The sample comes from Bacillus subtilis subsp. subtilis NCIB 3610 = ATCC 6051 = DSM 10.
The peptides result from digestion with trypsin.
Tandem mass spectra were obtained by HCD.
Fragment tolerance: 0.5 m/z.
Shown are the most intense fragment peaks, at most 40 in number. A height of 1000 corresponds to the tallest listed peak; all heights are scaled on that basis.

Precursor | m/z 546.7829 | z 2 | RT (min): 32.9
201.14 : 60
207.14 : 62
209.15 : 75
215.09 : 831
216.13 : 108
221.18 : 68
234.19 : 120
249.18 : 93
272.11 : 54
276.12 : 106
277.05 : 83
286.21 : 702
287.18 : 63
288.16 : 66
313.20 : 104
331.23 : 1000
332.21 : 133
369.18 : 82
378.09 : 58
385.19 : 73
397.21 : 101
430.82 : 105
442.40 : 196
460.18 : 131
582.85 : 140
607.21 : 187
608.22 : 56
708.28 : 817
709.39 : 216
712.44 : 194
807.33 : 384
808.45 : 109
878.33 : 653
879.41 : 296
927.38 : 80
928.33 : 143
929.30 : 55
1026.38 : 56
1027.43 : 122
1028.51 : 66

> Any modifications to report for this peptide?
No, there is none to report.

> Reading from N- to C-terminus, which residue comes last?
K = lysine.

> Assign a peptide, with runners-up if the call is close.
DVAVTFEPSK
ID confidence: 99%

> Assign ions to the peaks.
215.09 b2
234.19 y2
286.21 b3
313.20 y3-H2O
331.23 y3
385.19 b4
430.82 y8-H2O++
460.18 y4
607.21 y5
608.22 y5 iso1
708.28 y6
709.39 y6 iso1
807.33 y7
808.45 y7 iso1
878.33 y8
879.41 y8 iso1
928.33 b9-H2O
929.30 b9-H2O iso1